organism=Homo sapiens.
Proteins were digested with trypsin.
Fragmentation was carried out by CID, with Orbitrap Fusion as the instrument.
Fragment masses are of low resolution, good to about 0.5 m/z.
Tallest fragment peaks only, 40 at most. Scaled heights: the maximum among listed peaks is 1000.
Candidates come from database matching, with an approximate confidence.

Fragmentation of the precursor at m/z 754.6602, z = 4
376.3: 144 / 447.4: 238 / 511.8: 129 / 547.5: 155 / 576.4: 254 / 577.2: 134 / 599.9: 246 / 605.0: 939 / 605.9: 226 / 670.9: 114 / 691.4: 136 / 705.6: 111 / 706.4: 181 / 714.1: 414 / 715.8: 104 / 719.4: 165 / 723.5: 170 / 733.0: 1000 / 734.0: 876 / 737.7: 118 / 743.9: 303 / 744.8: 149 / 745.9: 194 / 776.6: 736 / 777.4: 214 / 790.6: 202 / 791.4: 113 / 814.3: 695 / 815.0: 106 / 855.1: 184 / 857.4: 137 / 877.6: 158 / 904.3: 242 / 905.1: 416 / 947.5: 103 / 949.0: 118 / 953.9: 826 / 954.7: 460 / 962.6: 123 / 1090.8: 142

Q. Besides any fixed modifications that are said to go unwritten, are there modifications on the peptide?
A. The answer is yes: a TMT 6/10/11-plex tag on the N-terminus, a TMT 6/10/11-plex tag on K16 and a TMT 6/10/11-plex tag on K23.

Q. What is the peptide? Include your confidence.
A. (+229.16)-LRPGALGGAADVEDTK(+229.16)EGEDEAK(+229.16)
Est. probability: 99%
Close rivals: nothing close

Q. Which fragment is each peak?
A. 376.3 is y1, 447.4 is y2, 547.5 is b10(2+), 576.4 is y3, 605.0 is b11(2+), 670.9 is b16(3+), 691.4 is y4, 714.1 is b17(3+), 719.4 is b13(2+), 733.0 is b18(3+) or y9(2+), 776.6 is b14(2+), 790.6 is y10(2+), 814.3 is b20(3+), 855.1 is y11(2+), 857.4 is b21(3+), 877.6 is y6

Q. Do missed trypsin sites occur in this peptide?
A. 1 missed: after K16.